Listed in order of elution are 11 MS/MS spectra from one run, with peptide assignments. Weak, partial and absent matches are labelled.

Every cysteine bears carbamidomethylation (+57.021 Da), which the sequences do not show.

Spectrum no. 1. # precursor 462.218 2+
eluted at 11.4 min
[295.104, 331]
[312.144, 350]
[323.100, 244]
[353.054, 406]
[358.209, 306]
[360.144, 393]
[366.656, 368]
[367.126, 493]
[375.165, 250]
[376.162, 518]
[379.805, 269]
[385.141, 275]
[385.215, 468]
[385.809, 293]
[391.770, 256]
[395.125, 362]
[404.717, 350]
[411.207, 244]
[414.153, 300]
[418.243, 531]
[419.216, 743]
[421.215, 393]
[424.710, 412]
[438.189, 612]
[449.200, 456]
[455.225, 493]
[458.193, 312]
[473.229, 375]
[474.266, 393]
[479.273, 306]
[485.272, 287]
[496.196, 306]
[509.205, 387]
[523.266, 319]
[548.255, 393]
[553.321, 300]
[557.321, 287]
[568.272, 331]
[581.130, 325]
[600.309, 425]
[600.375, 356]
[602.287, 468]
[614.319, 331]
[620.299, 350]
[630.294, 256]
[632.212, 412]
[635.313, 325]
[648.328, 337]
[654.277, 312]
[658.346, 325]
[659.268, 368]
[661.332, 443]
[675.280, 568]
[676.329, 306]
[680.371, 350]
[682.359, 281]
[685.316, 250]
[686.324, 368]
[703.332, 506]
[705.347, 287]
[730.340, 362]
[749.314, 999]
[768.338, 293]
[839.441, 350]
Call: not identified

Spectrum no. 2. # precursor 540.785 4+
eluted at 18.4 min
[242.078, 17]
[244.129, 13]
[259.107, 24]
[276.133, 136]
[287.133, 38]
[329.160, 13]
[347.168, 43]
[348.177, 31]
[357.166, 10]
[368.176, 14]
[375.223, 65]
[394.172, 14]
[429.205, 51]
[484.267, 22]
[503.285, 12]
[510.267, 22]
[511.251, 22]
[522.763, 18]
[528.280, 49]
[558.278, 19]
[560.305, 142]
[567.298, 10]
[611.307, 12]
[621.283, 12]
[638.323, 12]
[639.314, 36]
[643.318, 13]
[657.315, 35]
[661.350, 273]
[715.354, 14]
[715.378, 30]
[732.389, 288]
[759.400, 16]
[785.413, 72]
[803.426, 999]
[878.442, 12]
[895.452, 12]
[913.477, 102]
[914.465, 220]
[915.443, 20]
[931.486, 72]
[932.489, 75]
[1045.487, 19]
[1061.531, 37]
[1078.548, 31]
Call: unidentified
Part of the spectrum fits: FQAATGQVEK (2+, m/z 539.78): 276.133 b2, 375.223 y3, 503.285 y4, 560.305 y5, 661.350 y6, 732.389 y7, 803.426 y8, 931.486 y9

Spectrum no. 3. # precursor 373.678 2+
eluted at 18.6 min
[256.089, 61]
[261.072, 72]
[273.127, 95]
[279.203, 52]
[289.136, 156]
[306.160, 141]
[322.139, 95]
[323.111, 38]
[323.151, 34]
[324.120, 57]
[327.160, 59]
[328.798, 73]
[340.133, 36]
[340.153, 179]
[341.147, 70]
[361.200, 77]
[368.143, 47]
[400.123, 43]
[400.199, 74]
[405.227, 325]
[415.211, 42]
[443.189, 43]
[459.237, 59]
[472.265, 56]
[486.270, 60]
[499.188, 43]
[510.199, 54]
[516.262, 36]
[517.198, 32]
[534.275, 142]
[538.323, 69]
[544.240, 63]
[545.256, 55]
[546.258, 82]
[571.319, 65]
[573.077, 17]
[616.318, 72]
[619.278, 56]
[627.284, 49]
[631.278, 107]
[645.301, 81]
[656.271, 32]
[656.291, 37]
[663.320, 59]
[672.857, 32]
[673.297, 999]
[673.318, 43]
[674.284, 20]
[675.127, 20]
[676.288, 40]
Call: unassigned

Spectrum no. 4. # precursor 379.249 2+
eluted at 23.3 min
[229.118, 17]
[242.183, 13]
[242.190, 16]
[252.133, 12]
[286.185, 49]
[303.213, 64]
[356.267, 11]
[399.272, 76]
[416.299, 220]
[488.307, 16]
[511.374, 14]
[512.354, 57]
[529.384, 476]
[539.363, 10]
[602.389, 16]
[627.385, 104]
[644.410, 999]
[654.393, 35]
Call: not identified

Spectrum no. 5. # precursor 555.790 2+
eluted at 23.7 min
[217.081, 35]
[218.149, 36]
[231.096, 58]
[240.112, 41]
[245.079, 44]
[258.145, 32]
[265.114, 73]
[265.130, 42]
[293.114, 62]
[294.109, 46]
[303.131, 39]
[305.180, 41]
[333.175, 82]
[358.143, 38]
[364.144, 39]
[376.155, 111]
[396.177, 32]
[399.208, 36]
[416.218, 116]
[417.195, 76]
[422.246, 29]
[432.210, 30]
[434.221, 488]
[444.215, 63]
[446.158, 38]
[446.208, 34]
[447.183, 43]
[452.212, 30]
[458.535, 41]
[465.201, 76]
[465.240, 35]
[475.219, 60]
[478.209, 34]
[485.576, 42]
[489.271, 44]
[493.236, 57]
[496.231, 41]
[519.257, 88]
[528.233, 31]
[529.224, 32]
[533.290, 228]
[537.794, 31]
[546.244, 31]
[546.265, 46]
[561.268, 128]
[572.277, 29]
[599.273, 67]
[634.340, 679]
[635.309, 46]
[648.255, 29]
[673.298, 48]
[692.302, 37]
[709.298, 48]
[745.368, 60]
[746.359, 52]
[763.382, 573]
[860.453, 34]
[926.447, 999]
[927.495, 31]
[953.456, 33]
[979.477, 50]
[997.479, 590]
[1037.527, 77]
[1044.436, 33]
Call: no confident match

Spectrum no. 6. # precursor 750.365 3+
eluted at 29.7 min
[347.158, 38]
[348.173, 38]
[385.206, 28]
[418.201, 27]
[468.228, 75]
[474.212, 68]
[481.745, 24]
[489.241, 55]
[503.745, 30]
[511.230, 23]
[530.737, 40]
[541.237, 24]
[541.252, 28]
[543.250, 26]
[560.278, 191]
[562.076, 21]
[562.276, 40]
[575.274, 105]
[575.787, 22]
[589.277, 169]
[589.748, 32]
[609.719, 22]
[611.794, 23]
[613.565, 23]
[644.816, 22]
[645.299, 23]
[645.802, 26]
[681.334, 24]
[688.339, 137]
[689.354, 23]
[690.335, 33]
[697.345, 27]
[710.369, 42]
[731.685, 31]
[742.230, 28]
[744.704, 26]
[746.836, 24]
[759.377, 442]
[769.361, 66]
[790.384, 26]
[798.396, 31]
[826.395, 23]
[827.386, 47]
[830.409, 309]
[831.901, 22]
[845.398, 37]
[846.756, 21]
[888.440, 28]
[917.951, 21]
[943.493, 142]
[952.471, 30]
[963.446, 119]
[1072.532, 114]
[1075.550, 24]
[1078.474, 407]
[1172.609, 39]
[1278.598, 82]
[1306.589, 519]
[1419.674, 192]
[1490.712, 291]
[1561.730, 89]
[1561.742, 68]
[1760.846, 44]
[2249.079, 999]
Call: unassigned

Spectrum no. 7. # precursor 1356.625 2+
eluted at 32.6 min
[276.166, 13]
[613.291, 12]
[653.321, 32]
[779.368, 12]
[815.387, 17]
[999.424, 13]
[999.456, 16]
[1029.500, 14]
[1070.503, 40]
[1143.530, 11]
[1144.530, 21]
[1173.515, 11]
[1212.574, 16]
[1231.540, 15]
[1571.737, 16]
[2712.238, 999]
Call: none found

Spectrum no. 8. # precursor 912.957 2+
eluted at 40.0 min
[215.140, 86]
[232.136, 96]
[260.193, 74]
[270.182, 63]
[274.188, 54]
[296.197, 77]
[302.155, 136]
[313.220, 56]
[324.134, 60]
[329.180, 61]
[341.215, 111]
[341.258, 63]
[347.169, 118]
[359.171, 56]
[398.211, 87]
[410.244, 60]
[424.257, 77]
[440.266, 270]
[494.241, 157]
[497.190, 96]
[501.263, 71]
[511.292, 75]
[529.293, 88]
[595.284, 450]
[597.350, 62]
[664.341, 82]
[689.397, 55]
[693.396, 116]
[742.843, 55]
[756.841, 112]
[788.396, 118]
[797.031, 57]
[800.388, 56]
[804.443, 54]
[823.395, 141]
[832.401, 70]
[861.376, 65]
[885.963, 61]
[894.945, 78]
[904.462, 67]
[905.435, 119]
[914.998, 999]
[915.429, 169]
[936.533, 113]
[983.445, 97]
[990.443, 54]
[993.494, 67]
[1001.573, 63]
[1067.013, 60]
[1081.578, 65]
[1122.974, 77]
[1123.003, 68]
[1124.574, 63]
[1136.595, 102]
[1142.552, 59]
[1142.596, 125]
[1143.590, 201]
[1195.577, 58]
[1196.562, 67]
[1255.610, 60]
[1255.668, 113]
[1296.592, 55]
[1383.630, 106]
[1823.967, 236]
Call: no reliable match

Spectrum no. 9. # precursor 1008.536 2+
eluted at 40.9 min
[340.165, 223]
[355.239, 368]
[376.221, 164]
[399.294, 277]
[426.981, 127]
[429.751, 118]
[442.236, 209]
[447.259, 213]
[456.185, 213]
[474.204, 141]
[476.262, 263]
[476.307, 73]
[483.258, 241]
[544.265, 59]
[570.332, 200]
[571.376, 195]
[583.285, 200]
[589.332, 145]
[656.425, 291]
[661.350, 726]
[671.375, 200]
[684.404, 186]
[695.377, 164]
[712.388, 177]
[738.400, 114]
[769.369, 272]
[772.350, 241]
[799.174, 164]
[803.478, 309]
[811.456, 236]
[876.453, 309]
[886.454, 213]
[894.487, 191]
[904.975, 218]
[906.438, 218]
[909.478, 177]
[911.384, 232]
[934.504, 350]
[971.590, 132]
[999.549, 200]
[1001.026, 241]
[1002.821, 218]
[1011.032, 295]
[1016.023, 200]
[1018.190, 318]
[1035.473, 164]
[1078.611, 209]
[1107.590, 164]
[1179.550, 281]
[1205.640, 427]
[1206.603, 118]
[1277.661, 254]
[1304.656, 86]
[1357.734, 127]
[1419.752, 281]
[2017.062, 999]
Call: unknown

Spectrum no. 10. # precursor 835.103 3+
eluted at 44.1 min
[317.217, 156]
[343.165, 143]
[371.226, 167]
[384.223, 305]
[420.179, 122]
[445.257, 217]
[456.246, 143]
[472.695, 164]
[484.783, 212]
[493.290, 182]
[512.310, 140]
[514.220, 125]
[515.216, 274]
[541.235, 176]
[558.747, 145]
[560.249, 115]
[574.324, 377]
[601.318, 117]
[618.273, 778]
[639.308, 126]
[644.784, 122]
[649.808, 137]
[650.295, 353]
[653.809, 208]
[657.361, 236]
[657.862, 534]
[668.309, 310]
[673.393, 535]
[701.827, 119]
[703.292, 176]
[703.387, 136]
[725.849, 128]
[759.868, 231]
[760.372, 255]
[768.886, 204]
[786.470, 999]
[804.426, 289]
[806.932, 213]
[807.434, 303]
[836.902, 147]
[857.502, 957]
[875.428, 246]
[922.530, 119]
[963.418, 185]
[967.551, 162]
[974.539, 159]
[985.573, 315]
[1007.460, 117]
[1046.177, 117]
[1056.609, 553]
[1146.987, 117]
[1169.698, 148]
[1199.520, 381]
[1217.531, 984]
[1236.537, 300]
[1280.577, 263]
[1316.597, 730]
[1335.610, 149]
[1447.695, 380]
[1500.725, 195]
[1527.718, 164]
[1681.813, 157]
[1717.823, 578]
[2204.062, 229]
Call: TNDKAGDGTTTATVLAQAIVQEGLK picked at isotope +1, 90%
Molecular formula: C105H180N30O40 | Share of listed intensity explained: 40% | Order not shown by the fragments: T1-V14, Q21-E22, G23-K25
Identified fragments: 317.217 y3, 384.223 int LAQA, 484.783 y9-17^2, 493.290 y9^2, 558.747 b12-17^2, 574.324 y5, 673.393 y6, 786.470 y7, 857.502 y8, 967.551 y9-18, 985.573 y9, 1056.609 y10, 1169.698 y11, 1217.531 b13-17, 1316.597 b14-17, 1500.725 b16-17

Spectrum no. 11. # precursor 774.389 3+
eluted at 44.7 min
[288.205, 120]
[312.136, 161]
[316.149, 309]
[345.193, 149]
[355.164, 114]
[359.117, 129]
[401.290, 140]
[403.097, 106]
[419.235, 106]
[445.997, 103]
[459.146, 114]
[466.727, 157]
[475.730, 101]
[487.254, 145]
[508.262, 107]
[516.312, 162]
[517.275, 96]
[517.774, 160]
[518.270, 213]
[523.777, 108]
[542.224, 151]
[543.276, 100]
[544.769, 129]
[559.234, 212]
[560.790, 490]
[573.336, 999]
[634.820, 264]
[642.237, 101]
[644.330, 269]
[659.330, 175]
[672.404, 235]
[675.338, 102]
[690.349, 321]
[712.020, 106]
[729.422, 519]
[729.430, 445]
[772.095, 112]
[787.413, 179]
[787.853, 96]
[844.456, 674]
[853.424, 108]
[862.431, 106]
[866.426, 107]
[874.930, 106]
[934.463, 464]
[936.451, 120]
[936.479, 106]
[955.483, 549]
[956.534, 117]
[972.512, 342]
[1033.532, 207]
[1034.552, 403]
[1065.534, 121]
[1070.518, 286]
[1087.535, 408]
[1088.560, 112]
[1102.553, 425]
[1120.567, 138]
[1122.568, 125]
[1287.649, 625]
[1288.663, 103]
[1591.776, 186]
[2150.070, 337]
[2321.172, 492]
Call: unknown
Part of the spectrum fits: GIFEKDPFVSLDQDGVGDLIR (3+, m/z 774.06): 288.205 y2, 401.290 y3, 516.312 y4, 573.336 y5, 672.404 y6, 690.349 b6, 729.422 y7, 844.456 y8, 934.463 b8, 972.512 y9, 1033.532 b9, 1087.535 y10, 1120.567 b10, 1287.649 y12, 2150.070 y19

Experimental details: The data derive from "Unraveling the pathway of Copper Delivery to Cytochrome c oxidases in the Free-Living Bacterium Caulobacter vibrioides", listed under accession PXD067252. This one is from Caulobacter vibrioides NA1000. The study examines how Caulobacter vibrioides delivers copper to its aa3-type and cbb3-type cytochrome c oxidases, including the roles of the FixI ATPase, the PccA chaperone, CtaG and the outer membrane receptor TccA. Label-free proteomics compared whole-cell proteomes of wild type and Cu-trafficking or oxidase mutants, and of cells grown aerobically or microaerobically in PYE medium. Digestion: trypsin. The data come from timsTOF Pro.